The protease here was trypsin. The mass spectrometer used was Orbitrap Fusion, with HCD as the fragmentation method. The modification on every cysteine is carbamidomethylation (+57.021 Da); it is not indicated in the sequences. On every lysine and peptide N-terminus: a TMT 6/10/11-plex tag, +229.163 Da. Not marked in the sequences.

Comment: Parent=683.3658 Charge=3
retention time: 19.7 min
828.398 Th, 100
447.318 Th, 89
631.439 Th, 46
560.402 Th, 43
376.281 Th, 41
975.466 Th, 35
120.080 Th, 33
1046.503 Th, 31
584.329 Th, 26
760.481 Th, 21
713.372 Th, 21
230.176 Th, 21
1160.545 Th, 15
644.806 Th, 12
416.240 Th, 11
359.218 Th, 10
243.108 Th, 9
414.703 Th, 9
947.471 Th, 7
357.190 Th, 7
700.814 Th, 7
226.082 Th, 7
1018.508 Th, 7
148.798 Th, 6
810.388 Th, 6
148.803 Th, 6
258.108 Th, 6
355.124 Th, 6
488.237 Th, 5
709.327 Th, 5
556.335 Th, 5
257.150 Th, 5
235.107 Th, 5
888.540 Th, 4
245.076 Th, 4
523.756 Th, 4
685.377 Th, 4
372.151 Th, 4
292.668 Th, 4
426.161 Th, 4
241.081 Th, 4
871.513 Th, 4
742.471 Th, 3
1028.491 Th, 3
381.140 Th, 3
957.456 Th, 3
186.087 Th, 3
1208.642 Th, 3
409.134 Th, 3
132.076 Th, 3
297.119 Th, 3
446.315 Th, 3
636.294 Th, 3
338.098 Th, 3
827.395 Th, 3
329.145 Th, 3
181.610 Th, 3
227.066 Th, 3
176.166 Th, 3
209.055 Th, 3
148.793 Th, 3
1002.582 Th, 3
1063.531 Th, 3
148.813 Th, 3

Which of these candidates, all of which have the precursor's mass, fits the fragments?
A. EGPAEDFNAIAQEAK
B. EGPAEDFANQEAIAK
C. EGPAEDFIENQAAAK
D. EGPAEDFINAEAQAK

Final answer: B, EGPAEDFANQEAIAK. Compare the matched b and y ions: 10 for A, 15 for B, 8 for C and 8 for D.

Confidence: secure
Annotation:
376.281 y1
447.318 y2
560.402 y3
631.439 y4
760.481 y5
888.540 y6
1002.582 y7
359.218 b1
416.240 b2
584.329 b4
713.372 b5
828.398 b6
975.466 b7
1046.503 b8
1160.545 b9
742.471 y5-H2O
871.513 y6-NH3
810.388 b6-H2O
957.456 b7-H2O
1028.491 b8-H2O
556.335 a4
685.377 a5
947.471 a7
1018.508 a8
186.087 internal AN
227.066 internal ED-H2O
243.108 internal NQ
245.076 internal ED
258.108 internal QE
329.145 internal QEA
120.080 immonium F